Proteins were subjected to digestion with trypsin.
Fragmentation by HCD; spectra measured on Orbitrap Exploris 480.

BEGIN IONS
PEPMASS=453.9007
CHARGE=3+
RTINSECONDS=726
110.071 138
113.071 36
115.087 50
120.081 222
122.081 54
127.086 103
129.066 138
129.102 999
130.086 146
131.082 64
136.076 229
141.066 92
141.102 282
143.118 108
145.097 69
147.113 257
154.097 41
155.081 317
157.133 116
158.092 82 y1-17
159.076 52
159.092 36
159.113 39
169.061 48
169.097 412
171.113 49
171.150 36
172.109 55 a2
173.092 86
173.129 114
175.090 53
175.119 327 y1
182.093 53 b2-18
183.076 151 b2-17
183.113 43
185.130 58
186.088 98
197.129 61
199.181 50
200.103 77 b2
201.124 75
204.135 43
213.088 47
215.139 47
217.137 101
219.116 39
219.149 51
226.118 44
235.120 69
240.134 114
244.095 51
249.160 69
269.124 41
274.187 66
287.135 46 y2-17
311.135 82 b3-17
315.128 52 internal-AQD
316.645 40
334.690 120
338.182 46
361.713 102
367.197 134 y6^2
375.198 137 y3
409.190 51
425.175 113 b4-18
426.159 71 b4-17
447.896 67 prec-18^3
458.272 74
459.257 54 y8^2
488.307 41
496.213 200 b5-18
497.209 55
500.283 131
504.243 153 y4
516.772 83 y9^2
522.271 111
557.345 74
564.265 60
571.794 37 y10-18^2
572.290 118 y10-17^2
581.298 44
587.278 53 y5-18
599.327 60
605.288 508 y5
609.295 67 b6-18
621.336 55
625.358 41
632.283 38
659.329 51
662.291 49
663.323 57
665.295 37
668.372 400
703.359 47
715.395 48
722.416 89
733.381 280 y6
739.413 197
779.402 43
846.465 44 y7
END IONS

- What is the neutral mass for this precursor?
  Multiplying (m/z − 1.00728) by 3 gives a neutral mass of 1358.680 Da.

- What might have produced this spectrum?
  QAQDAIKTEAER, firm

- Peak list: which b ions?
  b2.